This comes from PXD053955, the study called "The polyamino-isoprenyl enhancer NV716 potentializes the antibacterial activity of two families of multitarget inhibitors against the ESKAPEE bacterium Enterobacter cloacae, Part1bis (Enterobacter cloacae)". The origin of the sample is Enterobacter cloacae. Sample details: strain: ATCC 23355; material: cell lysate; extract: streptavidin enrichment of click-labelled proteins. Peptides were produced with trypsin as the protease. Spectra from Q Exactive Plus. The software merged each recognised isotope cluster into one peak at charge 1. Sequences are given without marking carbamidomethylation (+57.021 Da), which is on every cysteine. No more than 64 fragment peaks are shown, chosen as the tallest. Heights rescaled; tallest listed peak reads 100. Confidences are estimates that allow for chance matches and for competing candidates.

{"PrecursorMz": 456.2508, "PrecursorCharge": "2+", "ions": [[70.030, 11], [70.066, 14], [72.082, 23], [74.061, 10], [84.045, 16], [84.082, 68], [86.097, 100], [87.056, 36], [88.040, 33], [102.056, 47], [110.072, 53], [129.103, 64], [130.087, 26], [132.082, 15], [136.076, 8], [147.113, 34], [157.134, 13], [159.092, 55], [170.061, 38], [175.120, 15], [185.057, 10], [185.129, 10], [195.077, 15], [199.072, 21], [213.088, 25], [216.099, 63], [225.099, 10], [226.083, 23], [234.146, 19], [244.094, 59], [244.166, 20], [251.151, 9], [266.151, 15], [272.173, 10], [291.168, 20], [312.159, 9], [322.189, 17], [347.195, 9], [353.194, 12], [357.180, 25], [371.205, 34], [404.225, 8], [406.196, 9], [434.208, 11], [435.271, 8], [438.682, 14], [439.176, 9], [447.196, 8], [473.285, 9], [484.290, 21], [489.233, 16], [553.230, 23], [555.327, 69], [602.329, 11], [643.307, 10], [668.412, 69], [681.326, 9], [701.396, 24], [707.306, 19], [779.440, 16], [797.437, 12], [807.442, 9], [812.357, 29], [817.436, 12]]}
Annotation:
147.113	y1 +K
234.146	y2 +S
371.205	y3 +H
484.290	y4 +L
555.327	y5 +A
668.412	y6 +L
244.094	b2 +NE
357.180	b3 +L
129.103	y1-H2O
130.087	y1-NH3
353.194	y3-H2O
779.440	y7-H2O
226.083	b2-H2O
87.056	a1
216.099	a2
157.134	int LA-CO
185.129	int LA
225.099	int HS
251.151	int LH
322.189	int ALH
435.271	int LALH
84.045	E-H2O immonium
84.082	K-NH3 immonium
86.097	L/I immonium
102.056	E immonium
110.072	H immonium
Best hit: NELALHSK
P(correct): 99%
Mods: none | Monoisotopic mass: 910.4872 Da | Explained intensity: 60% | Bond coverage: 6 of 7 | Measured neutral mass: 910.487 Da